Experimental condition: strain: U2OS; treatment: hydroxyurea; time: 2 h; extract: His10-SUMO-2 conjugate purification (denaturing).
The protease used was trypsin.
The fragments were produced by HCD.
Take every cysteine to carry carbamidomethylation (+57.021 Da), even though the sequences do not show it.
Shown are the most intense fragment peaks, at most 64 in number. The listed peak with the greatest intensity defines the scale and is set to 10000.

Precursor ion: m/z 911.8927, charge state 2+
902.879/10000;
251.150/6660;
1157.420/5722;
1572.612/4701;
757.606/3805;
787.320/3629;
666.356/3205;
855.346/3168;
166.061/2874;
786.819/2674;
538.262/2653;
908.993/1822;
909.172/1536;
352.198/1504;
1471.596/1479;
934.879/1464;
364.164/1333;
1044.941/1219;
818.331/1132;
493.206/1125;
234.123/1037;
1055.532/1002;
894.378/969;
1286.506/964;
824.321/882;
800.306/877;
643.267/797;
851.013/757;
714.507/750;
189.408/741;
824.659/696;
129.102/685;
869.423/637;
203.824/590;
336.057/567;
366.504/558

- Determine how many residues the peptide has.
  15 residues long.

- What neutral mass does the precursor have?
  Using (m/z − 1.00728) × 2, the mass is 1821.771 Da.

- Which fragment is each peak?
  129.10 [y1-H2O+], 251.15 [b2+], 352.20 [b3+], 364.16 [y3+], 493.21 [y4+], 538.26 [b5+], 643.27 [y10++], 666.36 [b6+], 786.82 [y13++], 787.32 [y13++ isotope], 855.35 [y14++], 902.88 [precursor-H2O++], 1157.42 [y9+], 1471.60 [y12+], 1572.61 [y13+]

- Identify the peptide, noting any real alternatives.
  IHTGEKPYECDECGK [highly likely]

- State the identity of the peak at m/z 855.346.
  m/z 855.346 = y14++; the last 14 residues (HTGEKPYECDECGK), charge 2+.

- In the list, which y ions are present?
  y3, y4, y9, y10, y12, y13 and y14.

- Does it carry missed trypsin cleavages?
  None present.

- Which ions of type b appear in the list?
  b2, b3, b5 and b6.